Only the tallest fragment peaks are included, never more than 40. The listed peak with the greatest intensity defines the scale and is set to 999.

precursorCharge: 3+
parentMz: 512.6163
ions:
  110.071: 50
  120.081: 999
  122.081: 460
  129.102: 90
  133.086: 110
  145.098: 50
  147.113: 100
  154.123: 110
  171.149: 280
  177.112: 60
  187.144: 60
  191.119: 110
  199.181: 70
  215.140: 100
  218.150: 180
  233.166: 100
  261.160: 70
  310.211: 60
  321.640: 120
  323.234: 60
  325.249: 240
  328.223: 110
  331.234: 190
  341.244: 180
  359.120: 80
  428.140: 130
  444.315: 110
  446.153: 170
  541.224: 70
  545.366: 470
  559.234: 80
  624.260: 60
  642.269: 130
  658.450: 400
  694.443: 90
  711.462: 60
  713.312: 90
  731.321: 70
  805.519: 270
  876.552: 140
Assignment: SN[Deamidated]GADLTAFLTLLAK, very likely
Mods: deamidation on N2 | Elemental formula: C69H114N16O23 | Calculated mass: 1534.8243 Da | Mass error: +1.8 ppm | Protein match: Spectrin alpha chain, erythrocytic 1 (Spta1, P08032) | Location: 1951-1965 | Species: Mus musculus | Precursor neutral mass: 1534.827 Da | Order not shown by the fragments: S1-D5
Annotated peaks: F immonium at 120.081 | y1-H2O at 129.102 | y1 at 147.113 | int. LT-CO at 187.144 | int. LT at 215.140 | y2 at 218.150 | int. FL-CO at 233.166 | int. FL at 261.160 | int. LTL-H2O at 310.211 | int. LTL at 328.223 | y3 at 331.234 | int. N[Deamidated]GAD at 359.120 | b5-H2O at 428.140 | y4 at 444.315 | b5 at 446.153 | b6-H2O at 541.224 | y5 at 545.366 | b6 at 559.234 | b7-H2O at 642.269 | y6 at 658.450 | b8-H2O at 713.312 | b8 at 731.321 | y7 at 805.519 | y8 at 876.552

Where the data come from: Species of origin: Mus musculus. Conditions of this sample: material: brain. Digestion: trypsin. Spectra were acquired on Q Exactive.